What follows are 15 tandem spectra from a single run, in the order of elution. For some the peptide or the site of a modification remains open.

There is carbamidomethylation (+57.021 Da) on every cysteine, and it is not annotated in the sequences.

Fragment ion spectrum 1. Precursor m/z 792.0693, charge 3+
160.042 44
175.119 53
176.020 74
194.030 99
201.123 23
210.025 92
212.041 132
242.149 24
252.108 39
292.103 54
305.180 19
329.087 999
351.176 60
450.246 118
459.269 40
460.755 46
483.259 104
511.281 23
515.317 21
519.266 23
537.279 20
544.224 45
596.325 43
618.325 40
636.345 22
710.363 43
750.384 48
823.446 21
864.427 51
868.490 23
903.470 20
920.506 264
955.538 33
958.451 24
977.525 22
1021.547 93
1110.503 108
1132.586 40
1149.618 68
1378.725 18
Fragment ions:
* 175.12 = y1
* 459.27 = y4
* 596.33 = y5
* 710.36 = y6
* 823.45 = y7
* 920.51 = y8
* 460.76 = y8²⁺
* 1021.55 = y9
* 511.28 = y9²⁺
* 1149.62 = y10
* 252.11 = b3
* 351.18 = b4
* 450.25 = b5
* 537.28 = b6
* 636.35 = b7
* 750.38 = b8
* 864.43 = b9
* 1110.50 = b11
* 903.47 = y8-NH3
* 1132.59 = y10-NH3
* 519.27 = b6-H2O
* 618.33 = b7-H2O
* 242.15 = internal-IQ
Peptide: HGGVVSVNNMDIQTPLNHGNLR via the M+2 peak
How sure: very high, 99%
Modified residues: none | Elemental formula: C99H162N34O32S | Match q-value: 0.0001 | Precursor neutral mass: 2373.186 Da (M+2 peak)

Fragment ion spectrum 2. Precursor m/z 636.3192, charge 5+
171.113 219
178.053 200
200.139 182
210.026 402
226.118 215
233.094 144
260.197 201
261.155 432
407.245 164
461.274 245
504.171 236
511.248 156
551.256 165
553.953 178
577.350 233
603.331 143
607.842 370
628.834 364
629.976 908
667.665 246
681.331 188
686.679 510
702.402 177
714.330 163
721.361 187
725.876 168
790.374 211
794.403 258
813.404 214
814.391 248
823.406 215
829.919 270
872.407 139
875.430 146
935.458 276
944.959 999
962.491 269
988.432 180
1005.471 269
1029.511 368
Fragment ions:
* 261.16 = y2
* 461.27 = y4
* 725.88 = y12²⁺
* 794.40 = y13²⁺
* 829.92 = y14²⁺
* 629.98 = y17³⁺
* 667.67 = y18³⁺
* 1029.51 = y19²⁺
* 686.68 = y19³⁺
* 790.37 = b8
* 1005.47 = b10
* 935.46 = y17-H2O²⁺
* 511.25 = b6-NH3
* 988.43 = b10-NH3
* 171.11 = internal-GI
Peptide: VGISGNFDTNIGIGGDAHIRPGYCKDTVNK via the M+2 peak
How sure: high, 85%
Modified residues: only the fixed ones | Elemental formula: C136H215N41O45S | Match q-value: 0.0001 | Precursor neutral mass: 3176.560 Da (M+2 peak)

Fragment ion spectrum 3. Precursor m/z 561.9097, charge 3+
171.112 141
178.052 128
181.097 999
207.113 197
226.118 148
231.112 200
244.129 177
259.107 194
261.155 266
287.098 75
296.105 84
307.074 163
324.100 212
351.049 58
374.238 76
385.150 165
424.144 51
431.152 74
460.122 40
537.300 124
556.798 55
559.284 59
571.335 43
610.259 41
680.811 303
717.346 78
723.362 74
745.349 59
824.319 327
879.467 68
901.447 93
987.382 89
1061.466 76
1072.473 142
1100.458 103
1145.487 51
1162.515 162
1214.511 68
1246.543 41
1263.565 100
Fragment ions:
* 261.16 = y2
* 374.24 = y3
* 537.30 = y4
* 745.35 = y6
* 1061.47 = y9
* 1162.52 = y10
* 1263.57 = y11
* 680.81 = y12²⁺
* 324.10 = b2
* 244.13 = y2-NH3
* 1145.49 = y10-NH3
* 1246.54 = y11-NH3
* 296.11 = a2
Peptide: YCPTTCGVADYLNK + a sodium ion in place of a proton (+21.982 Da) (site open)
How sure: high, 90%
Precursor neutral mass: 1682.707 Da

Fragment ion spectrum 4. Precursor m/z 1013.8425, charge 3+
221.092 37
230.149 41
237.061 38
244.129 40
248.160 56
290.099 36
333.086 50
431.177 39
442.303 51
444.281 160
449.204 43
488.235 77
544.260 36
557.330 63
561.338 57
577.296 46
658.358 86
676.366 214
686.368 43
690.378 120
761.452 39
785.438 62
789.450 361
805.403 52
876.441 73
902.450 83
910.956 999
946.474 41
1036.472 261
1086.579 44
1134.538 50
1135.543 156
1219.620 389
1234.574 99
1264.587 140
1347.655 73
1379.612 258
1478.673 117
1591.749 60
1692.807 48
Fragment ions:
* 690.38 = y6
* 789.45 = y7
* 902.45 = b16²⁺
Peptide: ITLEGPTKDMQM(ox)VQSQMEAIVTDLVSR via the M+3 peak
How sure: very low, 20%
Competing matches: ITLEGPTKDMQMVQSQM(ox)EAIVTDLVSR via the M+3 peak [very low, 10%]; ITLEGPTKDM(ox)QMVQSQMEAIVTDLVSR via the M+3 peak [very low, 10%]
Precursor neutral mass: 3038.506 Da (M+3 peak)

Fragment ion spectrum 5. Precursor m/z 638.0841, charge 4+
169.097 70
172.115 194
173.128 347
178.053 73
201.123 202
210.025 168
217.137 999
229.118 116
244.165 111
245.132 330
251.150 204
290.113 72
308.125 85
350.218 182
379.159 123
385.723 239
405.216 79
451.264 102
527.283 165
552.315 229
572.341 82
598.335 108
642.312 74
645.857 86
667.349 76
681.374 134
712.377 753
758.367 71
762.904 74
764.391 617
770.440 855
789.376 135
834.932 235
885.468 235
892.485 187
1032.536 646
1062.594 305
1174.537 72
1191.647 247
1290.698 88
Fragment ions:
* 552.32 = y4
* 764.39 = y6
* 892.49 = y7
* 1062.59 = y9
* 1191.65 = y10
* 1290.70 = y11
* 645.86 = y11²⁺
* 681.37 = y12²⁺
* 762.90 = y13²⁺
* 834.93 = y15²⁺
* 251.15 = b2
* 350.22 = b3
* 451.26 = b4
* 598.34 = b5
* 712.38 = b6
* 405.22 = b7²⁺
* 169.10 = internal-PA
* 173.13 = internal-VT-CO
* 201.12 = internal-VT
* 229.12 = internal-VE
* 290.11 = internal-GSY-H2O
* 308.13 = internal-GSY
* 379.16 = internal-AGSY
Peptide: IHVTFNPAGSYAVEGLKPDTLYR via the M+1 peak
How sure: very high, 99%
Modified residues: none | Elemental formula: C117H178N30O34 | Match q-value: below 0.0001 | Precursor neutral mass: 2548.307 Da (M+1 peak)

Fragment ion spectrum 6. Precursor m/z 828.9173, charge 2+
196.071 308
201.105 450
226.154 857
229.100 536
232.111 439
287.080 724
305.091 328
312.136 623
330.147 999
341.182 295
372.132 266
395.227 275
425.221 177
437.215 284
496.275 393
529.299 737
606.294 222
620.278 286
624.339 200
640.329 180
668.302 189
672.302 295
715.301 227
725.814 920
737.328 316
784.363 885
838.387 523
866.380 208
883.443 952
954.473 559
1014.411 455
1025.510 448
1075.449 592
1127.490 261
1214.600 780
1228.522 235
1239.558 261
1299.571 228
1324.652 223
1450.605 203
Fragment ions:
* 529.30 = y5
* 883.44 = y8
* 1214.60 = y11
* 229.10 = b2
* 330.15 = b3
* 1324.65 = b12
* 640.33 = y6-NH3
* 312.14 = b3-H2O
* 425.22 = b4-H2O
* 201.11 = a2
Peptide: PMTLPSFPEQPVGEK
How sure: high, 90%
Modified residues: none | Elemental formula: C75H117N17O23S | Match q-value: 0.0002 | Precursor neutral mass: 1655.820 Da | Cleavage: one end was not made by the enzyme

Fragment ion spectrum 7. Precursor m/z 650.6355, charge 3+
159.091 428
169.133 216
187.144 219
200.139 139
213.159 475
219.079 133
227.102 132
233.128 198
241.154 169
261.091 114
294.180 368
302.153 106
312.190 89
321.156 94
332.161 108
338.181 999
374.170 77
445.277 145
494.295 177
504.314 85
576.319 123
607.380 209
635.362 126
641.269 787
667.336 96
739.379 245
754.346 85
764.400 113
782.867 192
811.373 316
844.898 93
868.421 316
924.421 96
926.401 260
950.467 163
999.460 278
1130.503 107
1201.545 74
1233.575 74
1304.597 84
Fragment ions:
* 338.18 = y2
* 641.27 = y5
* 754.35 = y6
* 811.37 = y7
* 200.14 = b2
* 926.40 = b7
* 321.16 = y2-NH3
* 302.15 = internal-IGM
Peptide: KAYLM(ox)E(me)CVNGIGMDYR
How sure: very low, 30%
Competing matches: K(me)AYLM(ox)ECVNGIGMDYR [very low, 5%]
Precursor neutral mass: 1948.885 Da

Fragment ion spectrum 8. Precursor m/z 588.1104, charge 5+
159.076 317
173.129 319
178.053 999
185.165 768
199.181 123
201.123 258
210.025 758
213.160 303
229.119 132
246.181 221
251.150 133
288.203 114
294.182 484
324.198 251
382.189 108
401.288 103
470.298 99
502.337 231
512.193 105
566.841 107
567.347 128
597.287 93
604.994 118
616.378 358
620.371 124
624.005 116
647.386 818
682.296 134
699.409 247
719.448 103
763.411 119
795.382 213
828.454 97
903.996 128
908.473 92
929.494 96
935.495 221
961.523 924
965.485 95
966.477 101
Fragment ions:
* 294.18 = y2
* 620.37 = y5
* 719.45 = y6
* 566.84 = y10²⁺
* 604.99 = y16³⁺
* 935.50 = y17²⁺
* 624.01 = y17³⁺
* 159.08 = b2
* 567.35 = y10²⁺ 13C
Peptide: SADMQHLGILGPM(ox)IHADIGDKVNIVFK via the M+1 peak
How sure: moderate, 70%
Competing matches: SADM(ox)QHLGILGPMIHADIGDKVNIVFK via the M+1 peak [very low, 5%]; SADMQHLGILGPMIH(ox)ADIGDKVNIVFK via the M+1 peak [very low, 5%]
Precursor neutral mass: 2935.516 Da (M+1 peak)

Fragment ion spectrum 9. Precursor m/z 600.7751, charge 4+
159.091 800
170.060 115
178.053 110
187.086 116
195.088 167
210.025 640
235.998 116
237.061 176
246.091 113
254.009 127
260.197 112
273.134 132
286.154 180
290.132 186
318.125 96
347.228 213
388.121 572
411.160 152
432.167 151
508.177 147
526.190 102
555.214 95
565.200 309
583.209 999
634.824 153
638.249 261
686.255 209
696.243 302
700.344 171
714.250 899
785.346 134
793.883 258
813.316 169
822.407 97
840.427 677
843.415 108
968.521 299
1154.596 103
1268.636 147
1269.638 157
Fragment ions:
* 260.20 = y2
* 347.23 = y3
* 840.43 = y7
* 968.52 = y8
* 1154.60 = y9
* 1268.64 = y10
* 634.82 = y10²⁺
* 700.34 = y11²⁺
* 195.09 = b2
* 411.16 = b4
* 526.19 = b5
* 583.21 = b6
* 714.25 = b7
* 813.32 = b8
* 822.41 = y7-H2O
* 508.18 = b5-H2O
* 565.20 = b6-H2O
* 696.24 = b7-H2O
* 555.21 = a6
* 686.26 = a7
* 246.09 = internal-MN
* 286.15 = internal-VW
* 290.13 = internal-WM-CO
* 318.13 = internal-WM
* 432.17 = internal-WMN
* 159.09 = Imm-W
* 1269.64 = y10 13C
Peptide: HGTDDGMVWMNWKGSWYSLK via the M+2 peak
How sure: very high, 99%
Modified residues: none | Elemental formula: C109H152N28O30S2 | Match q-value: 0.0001 | Precursor neutral mass: 2399.071 Da (M+2 peak)

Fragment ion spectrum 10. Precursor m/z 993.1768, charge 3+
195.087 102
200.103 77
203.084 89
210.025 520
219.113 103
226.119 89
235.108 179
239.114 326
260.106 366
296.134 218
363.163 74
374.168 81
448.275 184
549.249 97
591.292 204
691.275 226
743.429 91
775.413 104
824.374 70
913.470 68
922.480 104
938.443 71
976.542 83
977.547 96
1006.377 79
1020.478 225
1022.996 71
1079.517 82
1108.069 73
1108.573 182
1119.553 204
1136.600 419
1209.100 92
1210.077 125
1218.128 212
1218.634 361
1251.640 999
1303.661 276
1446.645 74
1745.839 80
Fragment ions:
* 448.28 = y4
* 1108.07 = y19²⁺
* 1136.60 = y20²⁺
* 1218.13 = y21²⁺
* 203.08 = b2
* 260.11 = b3
* 1079.52 = b10
* 913.47 = b17²⁺
* 1209.10 = b22²⁺
* 743.43 = y7-H2O
* 1108.57 = y19²⁺ 13C
* 1218.63 = y21²⁺ 13C
Peptide: MAGLGLYGH(ox)YVRPHVGTYLDEAITSIK
How sure: very low, 20%
Competing matches: MAGLGLYGHYVRPH(ox)VGTYLDEAITSIK [very low, 10%]; MAGLGLYGHYVRP(ox)HVGTYLDEAITSIK [very low, 5%]
Precursor neutral mass: 2976.509 Da

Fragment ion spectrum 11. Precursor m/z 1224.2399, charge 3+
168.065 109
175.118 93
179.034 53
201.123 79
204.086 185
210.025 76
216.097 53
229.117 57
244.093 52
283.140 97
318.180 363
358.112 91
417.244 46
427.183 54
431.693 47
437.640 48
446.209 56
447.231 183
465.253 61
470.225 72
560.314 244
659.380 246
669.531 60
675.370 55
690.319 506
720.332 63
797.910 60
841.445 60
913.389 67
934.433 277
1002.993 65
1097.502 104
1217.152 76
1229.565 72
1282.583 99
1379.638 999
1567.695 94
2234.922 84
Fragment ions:
* 175.12 = y1
* 447.23 = y4
* 560.31 = y5
* 659.38 = y6
* 934.43 = y8
* 1097.50 = y9
* 1282.58 = y12
* 1379.64 = y13
* 690.32 = y13²⁺
* 1567.70 = y15
* 318.18 = b3
* 417.24 = b4
* 201.12 = internal-VT
* 216.10 = internal-NT
* 229.12 = internal-LD
* 283.14 = internal-PGGA
Peptide: GFIVFNNDDWHLDVTLNTGMPGGAYCDVISGQR via the M+2 peak
How sure: moderate, 80%
Precursor neutral mass: 3669.698 Da (M+2 peak)

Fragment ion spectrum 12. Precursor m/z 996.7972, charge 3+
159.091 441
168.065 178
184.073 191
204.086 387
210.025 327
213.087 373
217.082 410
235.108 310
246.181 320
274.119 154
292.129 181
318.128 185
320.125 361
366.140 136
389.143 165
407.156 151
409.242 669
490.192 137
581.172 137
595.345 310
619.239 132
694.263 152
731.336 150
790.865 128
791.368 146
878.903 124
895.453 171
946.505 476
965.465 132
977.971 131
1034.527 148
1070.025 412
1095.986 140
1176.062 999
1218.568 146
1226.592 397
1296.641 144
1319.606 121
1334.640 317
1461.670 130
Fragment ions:
* 246.18 = y2
* 409.24 = y3
* 595.35 = y5
* 946.51 = y8
* 977.97 = y15²⁺
* 1070.03 = y17²⁺
* 1176.06 = y19²⁺
* 1226.59 = y20²⁺
* 320.13 = b3
* 407.16 = b4
* 389.14 = b4-H2O
* 619.24 = b6-H2O
* 292.13 = a3
* 213.09 = internal-PD
* 217.08 = internal-SE
* 235.11 = internal-FS
* 318.13 = internal-SET
* 159.09 = Imm-W
Peptide: DGFSETPDALIRN(deam)DCYWGFFSVYVK via the M+1 peak
How sure: high, 90%
Modified residues: deamidation on N13 | Elemental formula: C138H191N31O42S | Precursor neutral mass: 2987.370 Da (M+1 peak)

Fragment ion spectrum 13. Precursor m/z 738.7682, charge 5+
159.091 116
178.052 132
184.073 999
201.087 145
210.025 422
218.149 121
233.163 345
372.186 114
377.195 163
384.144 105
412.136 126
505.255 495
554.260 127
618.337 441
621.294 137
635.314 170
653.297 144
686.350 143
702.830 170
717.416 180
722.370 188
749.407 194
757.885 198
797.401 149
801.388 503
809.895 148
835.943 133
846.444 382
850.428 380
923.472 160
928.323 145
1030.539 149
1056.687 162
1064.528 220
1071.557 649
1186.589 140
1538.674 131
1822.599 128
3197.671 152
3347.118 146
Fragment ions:
* 377.20 = y3
* 505.26 = y4
* 618.34 = y5
* 717.42 = y6
* 846.44 = y7
* 1071.56 = y9
* 1186.59 = y10
* 686.35 = y12²⁺
* 653.30 = b10²⁺
* 702.83 = b11²⁺
* 809.90 = b13²⁺
* 923.47 = b15²⁺
* 850.43 = b14-H2O²⁺
* 201.09 = internal-AE
* 372.19 = internal-AGKD
* 159.09 = Imm-W
Peptide: YPCGMWILFHVLTVQAEEAAGKDPQEVLQAMR via the M+2 peak
How sure: high, 90%
Modified residues: only the fixed ones | Elemental formula: C165H255N43O47S3 | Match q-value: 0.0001 | Precursor neutral mass: 3688.805 Da (M+2 peak)

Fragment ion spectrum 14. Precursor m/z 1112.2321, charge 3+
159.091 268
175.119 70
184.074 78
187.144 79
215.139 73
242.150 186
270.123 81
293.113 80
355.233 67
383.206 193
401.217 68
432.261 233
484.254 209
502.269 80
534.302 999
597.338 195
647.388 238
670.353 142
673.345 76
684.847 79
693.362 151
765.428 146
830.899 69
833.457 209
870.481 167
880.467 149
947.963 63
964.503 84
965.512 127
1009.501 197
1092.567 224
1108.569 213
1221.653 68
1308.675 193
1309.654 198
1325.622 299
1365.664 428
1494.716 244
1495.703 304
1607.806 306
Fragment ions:
* 432.26 = y3
* 765.43 = y6
* 1009.50 = y8
* 1108.57 = y9
* 1221.65 = y10
* 1308.68 = y11
* 870.48 = b9
* 693.36 = b14²⁺
* 684.85 = b14-NH3²⁺
* 830.90 = b16-NH3²⁺
* 159.09 = Imm-W
Peptide: QRGGSLASITNSNVYEYALSLVEDGYIWVK via the M+2 peak
How sure: high, 90%
Modified residues: none | Elemental formula: C150H230N38O48 | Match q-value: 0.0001 | Precursor neutral mass: 3333.674 Da (M+2 peak)

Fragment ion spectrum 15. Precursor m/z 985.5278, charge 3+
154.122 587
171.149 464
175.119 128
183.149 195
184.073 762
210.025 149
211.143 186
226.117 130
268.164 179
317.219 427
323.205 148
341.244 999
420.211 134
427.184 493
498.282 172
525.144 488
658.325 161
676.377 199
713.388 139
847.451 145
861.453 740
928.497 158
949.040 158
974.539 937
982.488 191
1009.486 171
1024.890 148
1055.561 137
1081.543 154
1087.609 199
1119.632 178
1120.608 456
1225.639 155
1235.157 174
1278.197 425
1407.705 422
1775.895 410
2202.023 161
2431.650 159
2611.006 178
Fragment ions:
* 317.22 = y3
* 676.38 = y6
* 861.45 = y8
* 974.54 = y9
* 1087.61 = y10
* 949.04 = y17²⁺
* 1119.63 = y20²⁺
* 1278.20 = y23²⁺
* 928.50 = y25³⁺
* 268.16 = b3
Peptide: LGPMSTELNNPLKDIDKIIGQLMDGLK via the M+1 peak
How sure: high, 90%
Modified residues: none | Elemental formula: C129H221N33O41S2 | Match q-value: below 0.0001 | Precursor neutral mass: 2953.562 Da (M+1 peak)

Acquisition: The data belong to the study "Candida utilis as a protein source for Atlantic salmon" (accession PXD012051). Organism of origin: Salmo salar. Recorded for this sample: material: blood plasma. Enzyme: trypsin. Instrument for these spectra: Q Exactive.